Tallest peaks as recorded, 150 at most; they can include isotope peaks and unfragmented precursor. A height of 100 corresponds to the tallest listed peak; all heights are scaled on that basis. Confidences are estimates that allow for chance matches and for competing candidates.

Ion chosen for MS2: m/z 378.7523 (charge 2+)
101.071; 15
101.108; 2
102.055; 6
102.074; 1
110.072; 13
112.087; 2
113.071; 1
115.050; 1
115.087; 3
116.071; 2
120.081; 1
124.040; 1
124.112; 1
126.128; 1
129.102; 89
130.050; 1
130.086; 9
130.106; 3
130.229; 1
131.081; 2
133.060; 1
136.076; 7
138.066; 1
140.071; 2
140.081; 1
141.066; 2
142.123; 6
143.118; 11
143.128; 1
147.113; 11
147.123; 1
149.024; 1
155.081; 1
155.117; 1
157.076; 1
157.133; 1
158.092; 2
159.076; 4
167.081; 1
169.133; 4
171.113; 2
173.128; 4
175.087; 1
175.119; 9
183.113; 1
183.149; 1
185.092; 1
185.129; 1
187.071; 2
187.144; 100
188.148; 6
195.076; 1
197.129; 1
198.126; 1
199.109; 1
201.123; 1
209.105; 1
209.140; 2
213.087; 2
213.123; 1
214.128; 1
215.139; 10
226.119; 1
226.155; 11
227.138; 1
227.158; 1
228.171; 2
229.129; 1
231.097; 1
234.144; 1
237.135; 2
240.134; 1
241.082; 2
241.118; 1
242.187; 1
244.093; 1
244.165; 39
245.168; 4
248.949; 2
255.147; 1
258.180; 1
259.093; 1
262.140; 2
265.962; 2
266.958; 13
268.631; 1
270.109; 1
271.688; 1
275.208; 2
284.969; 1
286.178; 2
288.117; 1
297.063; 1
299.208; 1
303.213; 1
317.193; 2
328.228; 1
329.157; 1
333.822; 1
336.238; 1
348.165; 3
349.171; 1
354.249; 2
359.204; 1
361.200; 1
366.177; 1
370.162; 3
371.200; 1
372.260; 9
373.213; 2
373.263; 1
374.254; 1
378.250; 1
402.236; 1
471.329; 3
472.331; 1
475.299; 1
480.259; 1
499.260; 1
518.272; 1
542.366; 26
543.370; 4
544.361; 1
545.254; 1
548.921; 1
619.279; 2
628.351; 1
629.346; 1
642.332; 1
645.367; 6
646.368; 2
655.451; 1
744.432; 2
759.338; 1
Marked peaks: [(101.108, "immonium K"), (129.102, "y1-H2O"), (130.086, "y1-NH3"), (130.106, "y1-H2O 13C"), (143.118, "int AV-CO"), (147.113, "y1"), (157.133, "int IA-CO"), (171.113, "int AV"), (185.129, "int IA"), (187.144, "a2"), (188.148, "a2 13C"), (197.129, "b2-H2O"), (215.139, "b2"), (226.155, "y2-H2O"), (227.138, "y2-NH3"), (227.158, "y2-H2O 13C"), (228.171, "int VK"), (244.165, "y2"), (245.168, "y2 13C"), (258.180, "a3"), (271.688, "y5++"), (286.178, "b3"), (299.208, "int AVK"), (328.228, "y6++"), (354.249, "y3-H2O"), (372.260, "y3"), (373.263, "y3 13C"), (471.329, "y4"), (472.331, "y4 13C"), (542.366, "y5"), (543.370, "y5 13C"), (655.451, "y6")]
Candidate sequences:
#1 TIAVKPK	confident
Modifications: none; Mass error: -0.6 ppm; Matched intensity: 64%; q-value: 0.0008; Observed mass: 755.490 Da

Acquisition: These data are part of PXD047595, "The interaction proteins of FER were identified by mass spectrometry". Sample from Arabidopsis thaliana. Bead-bound IP proteins denatured in GdmCl, filter-aided (10 kDa) trypsin digestion, C18 StageTip desalting; nano-LC C18 90 min gradient on Q Exactive Plus, top-20 DDA HCD. The proteins underwent trypsin digestion. Acquisition: HCD on Q Exactive Plus.